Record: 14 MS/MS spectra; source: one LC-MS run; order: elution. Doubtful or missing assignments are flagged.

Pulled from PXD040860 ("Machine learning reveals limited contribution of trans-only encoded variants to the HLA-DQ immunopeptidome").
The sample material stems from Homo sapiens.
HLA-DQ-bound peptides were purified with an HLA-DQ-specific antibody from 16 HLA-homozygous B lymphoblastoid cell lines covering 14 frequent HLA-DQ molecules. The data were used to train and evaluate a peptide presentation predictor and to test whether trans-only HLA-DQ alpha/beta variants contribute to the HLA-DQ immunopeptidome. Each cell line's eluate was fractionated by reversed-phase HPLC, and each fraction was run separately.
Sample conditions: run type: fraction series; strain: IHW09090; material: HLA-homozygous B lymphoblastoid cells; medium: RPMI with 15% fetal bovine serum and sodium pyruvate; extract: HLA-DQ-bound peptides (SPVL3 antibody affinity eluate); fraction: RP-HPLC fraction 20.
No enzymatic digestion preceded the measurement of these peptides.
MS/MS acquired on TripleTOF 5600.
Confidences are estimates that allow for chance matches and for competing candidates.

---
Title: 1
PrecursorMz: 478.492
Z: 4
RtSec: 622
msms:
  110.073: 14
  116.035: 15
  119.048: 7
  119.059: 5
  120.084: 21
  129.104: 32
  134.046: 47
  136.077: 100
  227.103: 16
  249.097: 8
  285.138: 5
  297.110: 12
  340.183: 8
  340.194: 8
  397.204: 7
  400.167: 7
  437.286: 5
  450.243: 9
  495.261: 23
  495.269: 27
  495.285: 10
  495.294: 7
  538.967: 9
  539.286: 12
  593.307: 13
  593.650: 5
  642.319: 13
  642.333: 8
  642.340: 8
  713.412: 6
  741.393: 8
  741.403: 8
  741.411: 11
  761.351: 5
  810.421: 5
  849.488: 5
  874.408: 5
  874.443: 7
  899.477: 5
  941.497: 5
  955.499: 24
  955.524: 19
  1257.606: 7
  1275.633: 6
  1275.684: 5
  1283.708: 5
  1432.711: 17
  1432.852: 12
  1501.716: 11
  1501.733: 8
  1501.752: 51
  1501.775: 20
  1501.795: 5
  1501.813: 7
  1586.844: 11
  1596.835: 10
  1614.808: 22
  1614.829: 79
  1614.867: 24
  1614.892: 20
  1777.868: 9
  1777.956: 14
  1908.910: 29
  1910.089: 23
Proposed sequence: KTQHFVSAKTM[+15.9949]PELYD
Confidence: strong
Molecular formula: C85H131N21O27S; Bond coverage: 8 of 15; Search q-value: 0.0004
Peak assignments: 110.07 = Imm-H, 116.04 = y1-18, 134.05 = y1, 136.08 = Imm-Y, 227.10 = internal-PE, 285.14 = internal-HF, 297.11 = y2, 340.19 = b3-18, 450.24 = b8^2+, 495.27 = b4, 593.31 = b15^3+, 642.33 = b5, 713.41 = a6, 741.40 = b6, 810.42 = b7-18, 899.48 = b8, 1275.63 = b11, 1501.75 = b13, 1586.84 = a14, 1596.84 = b14-18, 1614.83 = b14, 1777.87 = b15

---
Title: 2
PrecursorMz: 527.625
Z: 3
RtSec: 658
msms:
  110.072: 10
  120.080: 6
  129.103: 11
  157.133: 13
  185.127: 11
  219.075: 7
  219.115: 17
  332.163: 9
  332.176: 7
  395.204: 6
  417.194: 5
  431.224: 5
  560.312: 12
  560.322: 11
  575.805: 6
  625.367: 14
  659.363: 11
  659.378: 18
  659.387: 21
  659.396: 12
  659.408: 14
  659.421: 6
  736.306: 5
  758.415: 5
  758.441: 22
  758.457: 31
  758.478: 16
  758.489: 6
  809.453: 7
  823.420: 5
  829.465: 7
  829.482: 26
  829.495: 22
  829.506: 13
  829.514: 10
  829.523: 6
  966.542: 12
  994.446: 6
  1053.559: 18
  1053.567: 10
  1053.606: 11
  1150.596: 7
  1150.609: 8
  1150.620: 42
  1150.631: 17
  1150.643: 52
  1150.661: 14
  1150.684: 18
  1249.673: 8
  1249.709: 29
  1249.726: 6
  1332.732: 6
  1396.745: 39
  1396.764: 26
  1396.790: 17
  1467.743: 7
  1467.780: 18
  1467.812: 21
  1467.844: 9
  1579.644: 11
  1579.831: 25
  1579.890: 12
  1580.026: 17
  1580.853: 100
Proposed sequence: LAM[+15.9949]VPSHAVVARTVGG
Confidence: very strong
Molecular formula: C68H117N21O20S; Bond coverage: 10 of 15; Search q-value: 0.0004
Peak assignments: 110.07 = Imm-H, 157.13 = a2, 185.13 = b2, 332.16 = b3, 395.20 = internal-SHAV, 431.22 = b4, 560.31 = y6, 659.39 = y7, 758.46 = y8, 823.42 = b8, 829.50 = y9, 966.54 = y10, 1053.57 = y11, 1150.63 = y12, 1249.71 = y13, 1332.73 = b13-17, 1396.75 = y14, 1467.78 = y15, 1580.85 = precursor

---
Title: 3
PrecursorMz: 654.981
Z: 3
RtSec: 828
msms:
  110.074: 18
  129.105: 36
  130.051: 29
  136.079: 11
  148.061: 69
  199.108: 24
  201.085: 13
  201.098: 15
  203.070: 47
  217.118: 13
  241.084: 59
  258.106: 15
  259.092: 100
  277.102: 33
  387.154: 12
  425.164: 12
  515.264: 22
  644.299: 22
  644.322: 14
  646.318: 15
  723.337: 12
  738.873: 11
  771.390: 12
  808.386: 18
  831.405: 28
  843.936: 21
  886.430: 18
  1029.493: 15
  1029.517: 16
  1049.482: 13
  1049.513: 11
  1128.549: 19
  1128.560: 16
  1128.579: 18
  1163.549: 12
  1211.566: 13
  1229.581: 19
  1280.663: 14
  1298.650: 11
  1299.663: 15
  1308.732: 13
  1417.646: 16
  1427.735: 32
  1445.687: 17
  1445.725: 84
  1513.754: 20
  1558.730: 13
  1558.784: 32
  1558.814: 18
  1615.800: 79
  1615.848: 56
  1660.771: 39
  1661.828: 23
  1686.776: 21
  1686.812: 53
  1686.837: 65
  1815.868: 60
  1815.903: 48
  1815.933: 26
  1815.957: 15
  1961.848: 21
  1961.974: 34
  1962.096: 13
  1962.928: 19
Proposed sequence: TPTSKTFEHVTSEIGAEE
Confidence: strong
Molecular formula: C84H131N21O33; Bond coverage: 8 of 17; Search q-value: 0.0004
Peak assignments: 110.07 = Imm-H, 130.05 = y1-18, 148.06 = y1, 199.11 = b2, 258.11 = internal-GAE, 259.09 = y2-18, 277.10 = y2, 387.15 = y4-18, 723.34 = b13^2+, 771.39 = b14-17^2+, 808.39 = b15^2+, 843.94 = b16^2+, 1029.49 = b9, 1128.56 = b10, 1298.65 = b12-18, 1299.66 = b12-18 13C, 1445.69 = b13, 1558.73 = y14-18, 1558.78 = b14, 1615.80 = b15, 1686.84 = b16, 1815.87 = b17, 1962.93 = precursor

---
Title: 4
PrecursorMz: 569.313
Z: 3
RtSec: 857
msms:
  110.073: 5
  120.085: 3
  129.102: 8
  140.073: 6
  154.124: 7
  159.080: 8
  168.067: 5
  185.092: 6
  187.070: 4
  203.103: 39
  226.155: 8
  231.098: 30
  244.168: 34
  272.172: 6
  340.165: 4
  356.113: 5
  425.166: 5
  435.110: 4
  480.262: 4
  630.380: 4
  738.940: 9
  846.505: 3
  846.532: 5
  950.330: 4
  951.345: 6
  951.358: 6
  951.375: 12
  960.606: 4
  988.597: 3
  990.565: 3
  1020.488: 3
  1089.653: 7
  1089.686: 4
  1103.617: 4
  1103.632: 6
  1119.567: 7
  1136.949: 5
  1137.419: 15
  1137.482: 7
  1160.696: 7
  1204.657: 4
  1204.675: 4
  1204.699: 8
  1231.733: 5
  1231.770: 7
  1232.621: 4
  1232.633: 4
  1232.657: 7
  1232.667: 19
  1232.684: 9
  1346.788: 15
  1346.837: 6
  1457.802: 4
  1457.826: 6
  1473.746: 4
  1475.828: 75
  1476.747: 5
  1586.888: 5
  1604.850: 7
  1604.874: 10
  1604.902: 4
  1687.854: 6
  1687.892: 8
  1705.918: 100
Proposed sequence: TEEDAASYVRKVIPK
Confidence: very strong
Molecular formula: C75H124N20O25; Bond coverage: 6 of 14; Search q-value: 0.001
Peak assignments: 129.10 = y1-18, 203.10 = a2, 226.16 = y2-18, 231.10 = b2, 244.17 = y2, 1089.69 = y9, 1231.77 = y11, 1346.79 = y12, 1457.80 = y13-18, 1475.83 = y13, 1586.89 = y14-18, 1604.87 = y14, 1705.92 = precursor

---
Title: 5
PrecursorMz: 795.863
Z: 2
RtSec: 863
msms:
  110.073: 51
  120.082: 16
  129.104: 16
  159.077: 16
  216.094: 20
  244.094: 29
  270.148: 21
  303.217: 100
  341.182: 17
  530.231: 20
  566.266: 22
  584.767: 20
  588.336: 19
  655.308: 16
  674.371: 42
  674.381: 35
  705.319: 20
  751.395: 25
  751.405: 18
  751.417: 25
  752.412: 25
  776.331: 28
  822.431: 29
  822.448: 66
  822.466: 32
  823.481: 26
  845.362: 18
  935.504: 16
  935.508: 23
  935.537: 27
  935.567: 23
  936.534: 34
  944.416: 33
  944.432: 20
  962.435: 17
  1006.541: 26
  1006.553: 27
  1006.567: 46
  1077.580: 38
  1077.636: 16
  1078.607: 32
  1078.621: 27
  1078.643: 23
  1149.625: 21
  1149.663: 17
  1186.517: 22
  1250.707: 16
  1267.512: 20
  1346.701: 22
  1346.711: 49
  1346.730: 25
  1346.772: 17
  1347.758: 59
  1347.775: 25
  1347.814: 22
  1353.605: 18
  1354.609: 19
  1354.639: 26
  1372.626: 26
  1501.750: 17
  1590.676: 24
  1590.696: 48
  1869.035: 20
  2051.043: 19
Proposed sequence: SAFDHFASVHSVSAE
Confidence: strong
Molecular formula: C70H99N19O24; Bond coverage: 5 of 14; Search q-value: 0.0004
Peak assignments: 110.07 = Imm-H, 120.08 = Imm-F, 159.08 = b2, 584.77 = b11-18^2+, 776.33 = b7, 845.36 = b8-18, 944.43 = b9-18, 962.44 = b9, 1186.52 = b11, 1354.61 = b13-18, 1372.63 = b13

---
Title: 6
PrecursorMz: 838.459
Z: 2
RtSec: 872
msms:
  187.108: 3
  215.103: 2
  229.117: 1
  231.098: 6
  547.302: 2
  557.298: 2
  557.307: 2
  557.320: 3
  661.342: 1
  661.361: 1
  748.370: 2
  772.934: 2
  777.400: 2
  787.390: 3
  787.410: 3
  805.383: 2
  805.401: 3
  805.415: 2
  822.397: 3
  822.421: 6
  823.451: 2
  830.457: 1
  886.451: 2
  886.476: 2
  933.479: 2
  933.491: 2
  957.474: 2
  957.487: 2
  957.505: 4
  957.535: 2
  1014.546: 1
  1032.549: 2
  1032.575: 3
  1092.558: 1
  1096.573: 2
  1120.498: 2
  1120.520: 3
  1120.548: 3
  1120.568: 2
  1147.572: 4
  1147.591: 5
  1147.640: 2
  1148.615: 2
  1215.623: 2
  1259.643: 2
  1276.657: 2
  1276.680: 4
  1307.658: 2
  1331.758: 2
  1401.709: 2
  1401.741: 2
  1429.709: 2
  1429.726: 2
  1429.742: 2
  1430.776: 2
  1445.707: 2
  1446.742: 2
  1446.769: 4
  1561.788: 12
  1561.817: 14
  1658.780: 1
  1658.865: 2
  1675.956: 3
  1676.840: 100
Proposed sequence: TRAAFNSGKVDIVAIN
Confidence: strong
Molecular formula: C73H122N22O23; Bond coverage: 9 of 15; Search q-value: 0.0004
Peak assignments: 229.12 = y2-17, 547.30 = b5, 661.34 = b6, 748.37 = b7, 777.40 = a8, 787.39 = b8-18, 805.40 = b8, 933.49 = b9, 1014.55 = b10-18, 1032.55 = b10, 1147.59 = b11, 1259.64 = y12-17, 1276.68 = y12, 1401.74 = y14-17, 1430.78 = b14
Likely co-fragmented peptide: DVGEYRAVTELGRPD (2+, m/z 838.91): 215.10 = b2, 231.10 = y2, 557.31 = y5, 957.51 = y9, 1120.52 = b10, 1276.66 = y11, 1446.74 = b13, 1561.79 = y14

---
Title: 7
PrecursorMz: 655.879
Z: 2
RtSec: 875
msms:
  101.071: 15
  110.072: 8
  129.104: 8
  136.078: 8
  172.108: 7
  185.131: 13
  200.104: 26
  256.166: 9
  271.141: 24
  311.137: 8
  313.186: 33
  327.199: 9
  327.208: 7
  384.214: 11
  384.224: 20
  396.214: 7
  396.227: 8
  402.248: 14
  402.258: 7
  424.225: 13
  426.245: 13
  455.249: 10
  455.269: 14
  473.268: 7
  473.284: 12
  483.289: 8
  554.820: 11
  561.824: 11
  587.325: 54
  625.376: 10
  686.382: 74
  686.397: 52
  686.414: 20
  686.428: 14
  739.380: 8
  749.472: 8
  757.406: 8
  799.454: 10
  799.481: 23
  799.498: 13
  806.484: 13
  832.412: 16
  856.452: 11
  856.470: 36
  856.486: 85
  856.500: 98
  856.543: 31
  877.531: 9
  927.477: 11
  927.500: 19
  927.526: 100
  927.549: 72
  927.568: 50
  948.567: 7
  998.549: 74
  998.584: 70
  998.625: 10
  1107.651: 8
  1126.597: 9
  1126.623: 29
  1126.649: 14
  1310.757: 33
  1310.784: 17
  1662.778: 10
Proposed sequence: LAQAAGLVNAGRIG
Confidence: very strong
Molecular formula: C56H99N19O17; Bond coverage: 10 of 13; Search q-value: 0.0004
Peak assignments: 101.07 = Imm-Q, 185.13 = b2, 200.10 = internal-AAG, 271.14 = internal-AQA, 313.19 = b3, 384.22 = b4, 402.25 = y4, 455.27 = b5, 473.28 = y5, 561.82 = b12^2+, 587.33 = y6, 625.38 = b7, 686.40 = y7, 799.48 = y8, 856.50 = y9, 927.53 = y10, 998.58 = y11, 1126.62 = y12, 1310.76 = precursor

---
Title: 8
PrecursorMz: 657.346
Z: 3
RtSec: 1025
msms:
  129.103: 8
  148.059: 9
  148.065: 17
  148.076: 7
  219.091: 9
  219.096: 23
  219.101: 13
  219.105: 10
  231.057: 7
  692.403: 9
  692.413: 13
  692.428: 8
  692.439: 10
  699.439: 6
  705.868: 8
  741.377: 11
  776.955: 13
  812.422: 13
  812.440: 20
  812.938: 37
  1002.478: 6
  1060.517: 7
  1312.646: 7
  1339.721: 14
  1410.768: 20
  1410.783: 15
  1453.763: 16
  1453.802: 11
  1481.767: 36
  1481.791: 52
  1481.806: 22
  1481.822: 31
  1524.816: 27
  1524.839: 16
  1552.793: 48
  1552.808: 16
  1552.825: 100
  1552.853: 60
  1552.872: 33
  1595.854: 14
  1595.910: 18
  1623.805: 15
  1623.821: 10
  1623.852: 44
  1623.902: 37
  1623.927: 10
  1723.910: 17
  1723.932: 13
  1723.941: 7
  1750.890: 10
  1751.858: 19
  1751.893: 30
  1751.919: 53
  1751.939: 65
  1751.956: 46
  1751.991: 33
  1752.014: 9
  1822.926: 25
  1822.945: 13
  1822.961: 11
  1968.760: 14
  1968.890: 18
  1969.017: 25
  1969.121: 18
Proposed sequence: LPLRPDGFRSAEAAAAQAE
Confidence: strong
Molecular formula: C85H136N26O28; Bond coverage: 8 of 18; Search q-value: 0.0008
Peak assignments: 148.06 = y1, 219.10 = y2, 692.41 = b6, 705.87 = b13^2+, 812.44 = b16^2+, 812.94 = b16^2+ 13C, 1339.72 = b12, 1410.77 = b13, 1453.80 = a14, 1481.79 = b14, 1524.84 = a15, 1552.83 = b15, 1623.85 = b16, 1723.93 = a17, 1751.92 = b17, 1822.96 = b18

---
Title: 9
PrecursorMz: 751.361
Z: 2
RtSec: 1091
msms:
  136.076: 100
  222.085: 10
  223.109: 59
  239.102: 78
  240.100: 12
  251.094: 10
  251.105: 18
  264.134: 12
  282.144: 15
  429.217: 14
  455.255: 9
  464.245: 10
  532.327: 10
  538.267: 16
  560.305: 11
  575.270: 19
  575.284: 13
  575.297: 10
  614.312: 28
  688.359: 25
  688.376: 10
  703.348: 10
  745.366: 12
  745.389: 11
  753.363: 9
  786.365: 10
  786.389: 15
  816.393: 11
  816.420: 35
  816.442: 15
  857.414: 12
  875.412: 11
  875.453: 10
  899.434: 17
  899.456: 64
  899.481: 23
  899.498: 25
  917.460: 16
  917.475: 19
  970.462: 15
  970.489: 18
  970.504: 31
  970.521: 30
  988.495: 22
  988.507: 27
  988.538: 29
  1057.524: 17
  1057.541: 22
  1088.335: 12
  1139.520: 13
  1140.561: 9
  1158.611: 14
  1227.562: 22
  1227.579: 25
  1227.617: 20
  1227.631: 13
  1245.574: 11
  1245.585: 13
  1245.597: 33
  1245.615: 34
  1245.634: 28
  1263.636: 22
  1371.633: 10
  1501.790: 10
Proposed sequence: IPTTFQGATASTSYG
Confidence: very strong
Molecular formula: C66H100N16O24; Bond coverage: 7 of 14; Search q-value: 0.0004
Peak assignments: 136.08 = Imm-Y, 239.10 = y2, 560.31 = b5, 575.28 = internal-PTTFQ, 688.36 = b6, 745.39 = b7, 816.42 = b8, 899.46 = b9-18, 917.48 = b9, 970.50 = b10-18, 988.51 = b10, 1057.52 = b11-18, 1245.62 = b13-18, 1263.64 = b13, 1371.63 = y14-17

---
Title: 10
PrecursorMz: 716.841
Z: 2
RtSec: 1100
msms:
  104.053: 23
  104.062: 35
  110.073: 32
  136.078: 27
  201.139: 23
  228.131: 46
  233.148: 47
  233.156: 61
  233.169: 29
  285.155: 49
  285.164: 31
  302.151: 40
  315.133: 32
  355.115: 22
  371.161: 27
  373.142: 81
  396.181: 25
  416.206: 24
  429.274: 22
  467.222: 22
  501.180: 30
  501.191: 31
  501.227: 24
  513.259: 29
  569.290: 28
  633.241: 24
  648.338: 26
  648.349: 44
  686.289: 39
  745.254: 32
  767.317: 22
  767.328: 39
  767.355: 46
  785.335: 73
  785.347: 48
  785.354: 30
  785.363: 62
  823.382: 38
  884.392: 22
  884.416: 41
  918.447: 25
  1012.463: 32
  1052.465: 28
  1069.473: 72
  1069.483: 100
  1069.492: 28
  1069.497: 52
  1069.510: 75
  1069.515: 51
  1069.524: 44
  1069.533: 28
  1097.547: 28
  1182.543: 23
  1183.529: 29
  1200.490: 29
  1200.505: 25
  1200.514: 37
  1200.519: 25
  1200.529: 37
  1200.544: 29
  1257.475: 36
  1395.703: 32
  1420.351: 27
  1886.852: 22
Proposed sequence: ADADQQGVVQGMIT
Confidence: very strong
Molecular formula: C58H97N17O23S; Bond coverage: 7 of 13; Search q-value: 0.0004
Peak assignments: 104.05 = Imm-M, 233.15 = y2, 285.16 = internal-QGV, 302.15 = internal-GMI, 373.14 = b4, 501.19 = b5, 648.34 = y6, 767.33 = b8-18, 785.35 = b8, 884.42 = b9, 1012.46 = b10, 1052.47 = b11-17, 1069.49 = b11, 1182.54 = b12-18, 1200.53 = b12

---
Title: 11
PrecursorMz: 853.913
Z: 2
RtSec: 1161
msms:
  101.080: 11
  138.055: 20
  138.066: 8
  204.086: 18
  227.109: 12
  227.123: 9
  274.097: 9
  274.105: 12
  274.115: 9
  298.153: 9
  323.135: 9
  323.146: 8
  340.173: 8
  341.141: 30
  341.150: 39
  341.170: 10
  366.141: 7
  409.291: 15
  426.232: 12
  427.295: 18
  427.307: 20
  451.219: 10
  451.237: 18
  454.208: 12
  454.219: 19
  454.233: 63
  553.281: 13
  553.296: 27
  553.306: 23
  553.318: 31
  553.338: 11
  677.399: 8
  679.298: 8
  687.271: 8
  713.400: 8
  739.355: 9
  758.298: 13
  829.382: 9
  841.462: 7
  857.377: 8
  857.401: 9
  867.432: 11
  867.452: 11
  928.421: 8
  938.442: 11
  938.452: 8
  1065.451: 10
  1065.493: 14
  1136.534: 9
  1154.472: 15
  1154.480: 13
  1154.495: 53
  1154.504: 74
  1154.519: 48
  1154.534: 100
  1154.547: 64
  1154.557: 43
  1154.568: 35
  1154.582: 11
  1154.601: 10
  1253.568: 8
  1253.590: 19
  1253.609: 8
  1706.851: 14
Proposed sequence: DPQLVPGGGASEMAVAHA
Confidence: weak
Peak assignments: 298.15 = y3, 323.14 = b3-18, 341.15 = b3, 426.23 = a4, 454.23 = b4, 553.30 = b5, 739.36 = y16-17^2+, 1136.53 = y13-18, 1154.52 = y13, 1253.59 = y14

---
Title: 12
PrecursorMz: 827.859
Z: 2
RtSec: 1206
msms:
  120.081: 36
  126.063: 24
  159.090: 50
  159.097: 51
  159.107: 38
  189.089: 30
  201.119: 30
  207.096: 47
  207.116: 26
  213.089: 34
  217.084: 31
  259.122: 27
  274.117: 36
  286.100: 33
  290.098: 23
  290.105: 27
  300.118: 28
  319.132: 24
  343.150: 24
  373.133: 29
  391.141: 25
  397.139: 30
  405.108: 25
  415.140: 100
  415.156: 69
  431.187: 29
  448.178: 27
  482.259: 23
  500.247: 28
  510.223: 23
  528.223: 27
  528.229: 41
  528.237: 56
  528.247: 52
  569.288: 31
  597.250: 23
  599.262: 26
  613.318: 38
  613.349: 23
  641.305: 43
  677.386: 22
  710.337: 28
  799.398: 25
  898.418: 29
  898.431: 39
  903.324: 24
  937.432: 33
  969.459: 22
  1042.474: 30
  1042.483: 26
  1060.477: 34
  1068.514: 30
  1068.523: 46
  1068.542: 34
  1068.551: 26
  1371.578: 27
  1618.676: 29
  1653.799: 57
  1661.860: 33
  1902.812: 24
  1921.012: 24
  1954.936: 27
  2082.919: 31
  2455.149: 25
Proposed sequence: IPDSDISASSSWSDST
Confidence: strong
Molecular formula: C68H103N17O31; Bond coverage: 5 of 15; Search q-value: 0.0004
Peak assignments: 159.09 = Imm-W, 189.09 = y2-18, 207.10 = y2, 391.14 = y4-18, 510.22 = b5-18, 528.23 = b5, 613.32 = a6, 641.31 = b6, 710.34 = b7-18, 799.40 = b8, 1042.47 = b11-18, 1060.48 = b11

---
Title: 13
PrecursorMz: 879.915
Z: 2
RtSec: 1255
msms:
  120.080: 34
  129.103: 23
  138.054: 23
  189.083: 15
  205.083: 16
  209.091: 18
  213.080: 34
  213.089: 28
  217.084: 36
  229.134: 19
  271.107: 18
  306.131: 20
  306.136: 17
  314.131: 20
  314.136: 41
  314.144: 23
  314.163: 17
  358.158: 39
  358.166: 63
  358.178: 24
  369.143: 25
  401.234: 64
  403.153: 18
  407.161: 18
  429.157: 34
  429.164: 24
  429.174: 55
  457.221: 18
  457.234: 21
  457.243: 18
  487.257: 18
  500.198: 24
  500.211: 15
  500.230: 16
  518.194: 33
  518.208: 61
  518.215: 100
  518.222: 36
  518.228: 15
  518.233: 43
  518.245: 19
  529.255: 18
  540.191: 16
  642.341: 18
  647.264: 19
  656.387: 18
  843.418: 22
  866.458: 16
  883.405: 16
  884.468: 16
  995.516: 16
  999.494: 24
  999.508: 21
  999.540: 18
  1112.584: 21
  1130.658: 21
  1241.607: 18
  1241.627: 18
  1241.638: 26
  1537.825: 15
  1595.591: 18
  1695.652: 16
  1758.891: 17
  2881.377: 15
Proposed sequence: DLEIDKEGVIEPDTDA
Confidence: strong
Molecular formula: C74H119N17O32; Bond coverage: 7 of 15; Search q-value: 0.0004
Peak assignments: 205.08 = y2, 306.13 = y3, 358.16 = b3, 403.15 = y4-18, 500.20 = y5-18, 518.21 = y5, 647.26 = y6, 843.42 = b7, 883.41 = b8-17, 999.49 = b9, 1112.58 = b10, 1241.63 = b11

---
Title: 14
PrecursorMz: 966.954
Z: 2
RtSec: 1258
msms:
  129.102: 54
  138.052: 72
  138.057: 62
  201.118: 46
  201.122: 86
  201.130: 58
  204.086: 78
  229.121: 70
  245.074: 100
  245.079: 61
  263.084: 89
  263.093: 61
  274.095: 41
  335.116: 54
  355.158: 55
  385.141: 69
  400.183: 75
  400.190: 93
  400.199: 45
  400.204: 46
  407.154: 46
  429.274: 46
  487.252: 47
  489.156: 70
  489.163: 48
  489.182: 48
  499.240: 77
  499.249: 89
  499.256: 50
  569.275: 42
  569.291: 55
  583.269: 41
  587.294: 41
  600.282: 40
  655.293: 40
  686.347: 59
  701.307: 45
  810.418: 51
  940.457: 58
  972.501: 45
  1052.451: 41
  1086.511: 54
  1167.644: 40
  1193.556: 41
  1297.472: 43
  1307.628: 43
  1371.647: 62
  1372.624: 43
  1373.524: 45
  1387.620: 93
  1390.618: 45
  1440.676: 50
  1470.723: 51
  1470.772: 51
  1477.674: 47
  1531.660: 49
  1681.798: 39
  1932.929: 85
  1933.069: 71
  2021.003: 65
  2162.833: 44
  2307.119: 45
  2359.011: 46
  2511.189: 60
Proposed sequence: DLGNVTADKDGVADVSIED
Confidence: strong
Molecular formula: C79H129N21O35; Bond coverage: 7 of 18; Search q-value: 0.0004
Peak assignments: 201.12 = a2, 229.12 = b2, 245.08 = y2-18, 263.08 = y2, 400.18 = b4, 499.25 = b5, 583.27 = b6-17, 1086.51 = b11, 1371.65 = b14, 1470.72 = b15